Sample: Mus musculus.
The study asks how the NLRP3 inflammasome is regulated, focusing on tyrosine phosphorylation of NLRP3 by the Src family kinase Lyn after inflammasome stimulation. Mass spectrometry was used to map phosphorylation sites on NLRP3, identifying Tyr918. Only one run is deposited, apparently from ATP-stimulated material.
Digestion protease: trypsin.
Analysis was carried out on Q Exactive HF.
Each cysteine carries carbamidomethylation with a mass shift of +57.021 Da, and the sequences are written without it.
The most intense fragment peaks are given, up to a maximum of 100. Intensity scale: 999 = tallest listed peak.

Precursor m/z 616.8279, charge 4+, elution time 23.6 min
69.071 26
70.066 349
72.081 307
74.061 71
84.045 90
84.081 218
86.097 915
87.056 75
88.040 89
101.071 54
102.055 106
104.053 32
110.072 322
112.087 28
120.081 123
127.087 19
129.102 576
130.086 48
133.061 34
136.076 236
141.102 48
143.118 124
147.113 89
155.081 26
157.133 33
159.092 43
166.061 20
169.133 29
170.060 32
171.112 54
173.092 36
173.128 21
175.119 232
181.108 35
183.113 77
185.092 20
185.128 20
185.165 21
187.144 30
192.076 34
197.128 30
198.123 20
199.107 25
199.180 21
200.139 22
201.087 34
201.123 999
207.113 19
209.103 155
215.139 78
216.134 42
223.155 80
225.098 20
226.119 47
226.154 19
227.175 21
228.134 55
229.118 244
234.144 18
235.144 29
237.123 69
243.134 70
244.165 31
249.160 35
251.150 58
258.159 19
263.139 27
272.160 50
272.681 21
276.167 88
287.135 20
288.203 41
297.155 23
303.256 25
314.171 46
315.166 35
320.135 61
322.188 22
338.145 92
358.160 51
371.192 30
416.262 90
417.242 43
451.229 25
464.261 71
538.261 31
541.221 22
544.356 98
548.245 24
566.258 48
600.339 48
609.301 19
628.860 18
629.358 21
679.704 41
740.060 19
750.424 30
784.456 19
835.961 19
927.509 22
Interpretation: DLEAHIDTANKNREEAIKQLR, probability 90%
Elemental formula: C103H174N34O36
Monoisotopic mass: 2463.2830 Da
Precursor mass error: -0.2 ppm
Explained intensity: 50%
Backbone bonds with an ion: 9 of 20
Organism: Mus musculus
Measured neutral mass: 2463.282 Da
Annotated peaks:
* 201.123 = a2
* 86.097 = immonium L/I
* 110.072 = immonium H
* 229.118 = b2
* 175.119 = y1
* 84.081 = immonium K-NH3
* 102.055 = immonium E
* 544.356 = y4
* 338.145 = internal EAH
* 416.262 = y3
* 84.045 = immonium E-H2O
* 88.040 = a1
* 87.056 = immonium N
* 74.061 = immonium T
* 320.135 = internal EAH-H2O
* 101.071 = immonium Q
* 358.160 = b3
* 566.258 = b5
* 314.171 = internal LEA
* 288.203 = y2
* 538.261 = a5
* 112.087 = immonium R-NH3
* 451.229 = internal LEAH
* 548.245 = b5-H2O
* 322.188 = internal AHI
* 629.358 = y10++ isotope
* 272.681 = y4++
* 287.135 = internal TAN
* 835.961 = y14++
* 628.860 = y10++